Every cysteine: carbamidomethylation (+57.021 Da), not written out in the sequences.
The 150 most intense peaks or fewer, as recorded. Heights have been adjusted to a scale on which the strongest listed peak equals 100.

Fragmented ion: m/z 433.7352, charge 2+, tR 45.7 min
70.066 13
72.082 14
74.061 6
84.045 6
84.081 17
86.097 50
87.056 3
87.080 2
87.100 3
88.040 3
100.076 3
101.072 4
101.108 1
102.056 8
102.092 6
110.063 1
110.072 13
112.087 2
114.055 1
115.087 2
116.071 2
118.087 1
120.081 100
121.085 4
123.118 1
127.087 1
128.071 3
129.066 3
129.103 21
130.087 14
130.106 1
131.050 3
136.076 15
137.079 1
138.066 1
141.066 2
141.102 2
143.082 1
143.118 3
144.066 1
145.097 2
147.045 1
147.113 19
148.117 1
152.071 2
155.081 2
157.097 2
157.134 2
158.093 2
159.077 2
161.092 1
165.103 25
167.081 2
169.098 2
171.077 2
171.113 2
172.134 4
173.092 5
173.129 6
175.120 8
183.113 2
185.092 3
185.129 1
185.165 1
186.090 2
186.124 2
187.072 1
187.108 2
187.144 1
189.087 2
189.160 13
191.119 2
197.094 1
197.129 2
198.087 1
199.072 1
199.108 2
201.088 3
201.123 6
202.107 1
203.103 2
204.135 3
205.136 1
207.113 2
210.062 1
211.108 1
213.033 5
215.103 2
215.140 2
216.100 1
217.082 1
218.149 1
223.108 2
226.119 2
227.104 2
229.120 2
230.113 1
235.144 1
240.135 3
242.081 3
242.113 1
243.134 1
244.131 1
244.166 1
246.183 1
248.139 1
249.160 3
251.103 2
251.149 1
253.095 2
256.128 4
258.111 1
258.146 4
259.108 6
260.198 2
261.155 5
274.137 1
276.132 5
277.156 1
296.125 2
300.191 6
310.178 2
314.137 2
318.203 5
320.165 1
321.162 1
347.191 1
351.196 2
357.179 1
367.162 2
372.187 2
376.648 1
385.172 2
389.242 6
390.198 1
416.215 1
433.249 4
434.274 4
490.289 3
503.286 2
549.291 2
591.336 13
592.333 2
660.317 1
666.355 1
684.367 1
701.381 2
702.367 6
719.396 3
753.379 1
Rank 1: LSYLENK
Reliability: high, 90%
Could also be: none found
Modified residues: none
Theoretical neutral mass: 865.4545 Da
Precursor mass error: +1.5 ppm
Bonds covered: 6 of 6
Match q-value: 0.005
Observed mass: 865.456 Da
Residues whose order the peaks leave open: none
Marked peaks:
| m/z | ion |
|---|---|
| 147.11 | y(1) |
| 261.16 | y(2) |
| 390.20 | y(3) |
| 503.29 | y(4) |
| 666.36 | y(5) |
| 753.38 | y(6) |
| 201.12 | b(2) |
| 129.10 | y(1)-H2O |
| 130.09 | y(1)-NH3 |
| 244.13 | y(2)-NH3 |
| 372.19 | y(3)-H2O |
| 183.11 | b(2)-H2O |
| 173.13 | a(2) |
| 357.18 | LEN internal |
| 84.05 | Imm-E-H2O |
| 84.08 | Imm-K-NH3 |
| 86.10 | Imm-L/I |
| 87.06 | Imm-N |
| 101.11 | Imm-K |
| 102.06 | Imm-E |
| 136.08 | Imm-Y |
| 87.10 | Imm-L/I M+1 |
| 130.11 | y(1)-H2O M+1 |
| 137.08 | Imm-Y M+1 |
| 148.12 | y(1) M+1 |

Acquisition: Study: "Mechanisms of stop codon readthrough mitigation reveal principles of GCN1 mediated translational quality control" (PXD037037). The study's record names Caenorhabditis elegans and Homo sapiens. The protein sample was treated with trypsin for digestion. The fragmentation method was HCD, and the measurements were made on Q Exactive HF.